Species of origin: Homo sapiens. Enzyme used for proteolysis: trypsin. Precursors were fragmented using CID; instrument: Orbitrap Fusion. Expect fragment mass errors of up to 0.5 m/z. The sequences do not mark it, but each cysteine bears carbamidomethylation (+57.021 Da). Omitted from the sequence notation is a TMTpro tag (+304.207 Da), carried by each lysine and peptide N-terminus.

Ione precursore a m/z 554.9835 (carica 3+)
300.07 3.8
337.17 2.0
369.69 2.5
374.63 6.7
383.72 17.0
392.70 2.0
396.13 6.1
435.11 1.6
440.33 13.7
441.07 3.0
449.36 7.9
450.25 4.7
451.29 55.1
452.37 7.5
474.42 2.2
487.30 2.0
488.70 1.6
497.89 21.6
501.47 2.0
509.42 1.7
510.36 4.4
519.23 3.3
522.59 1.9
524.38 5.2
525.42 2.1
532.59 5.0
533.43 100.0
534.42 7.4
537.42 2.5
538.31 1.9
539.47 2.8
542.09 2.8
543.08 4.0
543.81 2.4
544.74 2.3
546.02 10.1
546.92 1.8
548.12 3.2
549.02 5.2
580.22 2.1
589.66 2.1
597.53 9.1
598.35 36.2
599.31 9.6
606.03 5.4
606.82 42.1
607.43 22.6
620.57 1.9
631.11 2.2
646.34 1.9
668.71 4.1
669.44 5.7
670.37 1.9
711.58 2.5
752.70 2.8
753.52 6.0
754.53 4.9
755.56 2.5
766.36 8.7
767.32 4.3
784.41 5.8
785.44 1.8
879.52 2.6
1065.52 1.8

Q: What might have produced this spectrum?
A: NM(ox)SIIDAFK
Match confidence: 0.99
Alternatives: -

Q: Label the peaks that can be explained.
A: 451.29: y1, 598.35: y2, 669.44: y3, 784.41: y4, 449.36: y5++, 766.36: b4, 497.89: b6++, 1065.52: b7, 533.43: b7++, 606.82: b8++, 383.72: b4++ or y4-H2O++, 440.33: b5++ or y5-H2O++, 452.37: y1 isotope, 599.31: y2 isotope, 670.37: y3 isotope, 767.32: b4 isotope, 785.44: y4 isotope